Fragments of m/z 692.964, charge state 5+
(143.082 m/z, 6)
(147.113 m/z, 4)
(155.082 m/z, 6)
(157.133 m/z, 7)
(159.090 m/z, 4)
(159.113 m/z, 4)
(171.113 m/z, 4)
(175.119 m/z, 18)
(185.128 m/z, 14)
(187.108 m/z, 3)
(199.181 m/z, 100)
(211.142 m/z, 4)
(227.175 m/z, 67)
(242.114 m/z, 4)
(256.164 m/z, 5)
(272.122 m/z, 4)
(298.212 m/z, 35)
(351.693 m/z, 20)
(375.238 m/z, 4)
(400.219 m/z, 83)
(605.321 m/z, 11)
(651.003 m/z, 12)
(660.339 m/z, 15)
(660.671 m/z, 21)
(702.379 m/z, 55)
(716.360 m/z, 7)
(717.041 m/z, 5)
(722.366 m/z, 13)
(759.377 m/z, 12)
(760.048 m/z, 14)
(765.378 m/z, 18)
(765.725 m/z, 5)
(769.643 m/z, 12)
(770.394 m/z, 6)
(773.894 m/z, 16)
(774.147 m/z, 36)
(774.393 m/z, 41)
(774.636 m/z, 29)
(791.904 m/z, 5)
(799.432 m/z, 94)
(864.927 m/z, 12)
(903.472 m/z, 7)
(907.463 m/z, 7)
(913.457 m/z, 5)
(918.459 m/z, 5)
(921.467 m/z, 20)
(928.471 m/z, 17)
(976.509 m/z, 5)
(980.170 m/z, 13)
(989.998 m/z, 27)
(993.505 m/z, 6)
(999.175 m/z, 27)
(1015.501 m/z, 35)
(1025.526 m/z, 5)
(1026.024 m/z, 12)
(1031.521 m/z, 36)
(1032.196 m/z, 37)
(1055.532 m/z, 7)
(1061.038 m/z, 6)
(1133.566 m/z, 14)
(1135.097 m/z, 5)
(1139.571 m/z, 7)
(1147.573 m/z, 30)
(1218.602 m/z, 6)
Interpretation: LLAAPGSVELRGSHEFFREIHVSEPPTETVR
Match probability: 90%
Modifications: none | Formula: C154H242N44O47 | Monoisotopic mass: 3459.7899 Da | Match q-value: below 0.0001 | Protein: Alpha-2-macroglobulin (A2M, F6RI47) | Protein positions: 705-735 | Protein's organism: Equus caballus | Measured neutral mass: 3459.784 Da
Peak identities:
199.181 → a2
799.432 → y7
400.219 → y7(2+)
227.175 → b2
702.379 → y6
1031.521 → y27(3+)
1015.501 → y9
298.212 → b3
999.175 → y26(3+)
351.693 → y6(2+)
175.119 → y1
928.471 → y8
185.128 → internal LA
980.170 → y25(3+)
605.321 → y5
157.133 → internal LA-CO
143.082 → internal AA
155.082 → internal PG
256.164 → internal LAA
159.113 → internal SV-CO
242.114 → internal PGS
375.238 → y3
187.108 → internal SV

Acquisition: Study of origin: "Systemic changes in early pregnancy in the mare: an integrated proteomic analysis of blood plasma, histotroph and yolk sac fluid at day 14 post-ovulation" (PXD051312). organism=Equus caballus. The proteins underwent trypsin digestion. Method used for fragmentation: HCD.